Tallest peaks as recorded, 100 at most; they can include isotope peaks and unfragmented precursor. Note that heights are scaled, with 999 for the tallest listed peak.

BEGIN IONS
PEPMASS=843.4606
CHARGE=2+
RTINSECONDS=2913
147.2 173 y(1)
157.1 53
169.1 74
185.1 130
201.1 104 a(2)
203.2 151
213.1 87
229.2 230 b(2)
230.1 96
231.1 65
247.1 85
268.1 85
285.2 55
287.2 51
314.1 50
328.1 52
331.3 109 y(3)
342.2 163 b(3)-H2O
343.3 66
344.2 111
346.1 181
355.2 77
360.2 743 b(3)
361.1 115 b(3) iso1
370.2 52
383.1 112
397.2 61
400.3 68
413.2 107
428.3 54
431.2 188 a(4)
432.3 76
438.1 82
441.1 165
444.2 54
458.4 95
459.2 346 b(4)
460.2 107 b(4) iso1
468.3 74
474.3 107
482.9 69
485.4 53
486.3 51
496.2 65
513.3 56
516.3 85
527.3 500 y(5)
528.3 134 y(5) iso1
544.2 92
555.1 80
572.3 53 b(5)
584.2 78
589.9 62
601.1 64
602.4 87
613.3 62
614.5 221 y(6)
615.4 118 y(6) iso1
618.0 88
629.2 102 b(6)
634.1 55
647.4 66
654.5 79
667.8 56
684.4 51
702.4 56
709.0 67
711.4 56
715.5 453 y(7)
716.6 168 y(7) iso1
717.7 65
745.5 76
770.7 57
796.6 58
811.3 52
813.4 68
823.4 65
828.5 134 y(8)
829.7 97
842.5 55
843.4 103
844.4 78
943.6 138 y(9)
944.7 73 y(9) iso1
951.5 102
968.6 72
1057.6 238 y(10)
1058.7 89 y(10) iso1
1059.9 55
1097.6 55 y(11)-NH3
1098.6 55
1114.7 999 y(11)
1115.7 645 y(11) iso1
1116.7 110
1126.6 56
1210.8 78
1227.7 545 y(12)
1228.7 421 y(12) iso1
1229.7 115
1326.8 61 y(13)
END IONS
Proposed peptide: LDMVLGNDITSPVAIK (prob. 0.99)
Molecular formula: C74H128N18O24S
Theoretical neutral mass: 1684.9070 Da
Precursor mass error: -0.2 ppm
Intensity explained: 58%
Bond coverage: 12 of 15
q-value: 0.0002
Protein's organism: Ruminiclostridium cellulolyticum
Residues the ladder does not order: L1-D2, P12-V13, A14-I15

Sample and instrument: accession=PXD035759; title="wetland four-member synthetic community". Sample conditions: organism: Ruminiclostridium cellulolyticum + Desulfovibrio vulgaris + Methanospirillum hungatei + Methanosaeta concilii; strain: H10 + Hildenborough + JF-1 + GP6; material: cells (quad-culture cell pellet); medium: modified VM medium with 10 g/L cellulose. Protease: trypsin. Spectra were acquired by HCD fragmentation; the instrument was LTQ Orbitrap Elite. MS2 resolution: low (0.5 m/z tolerance).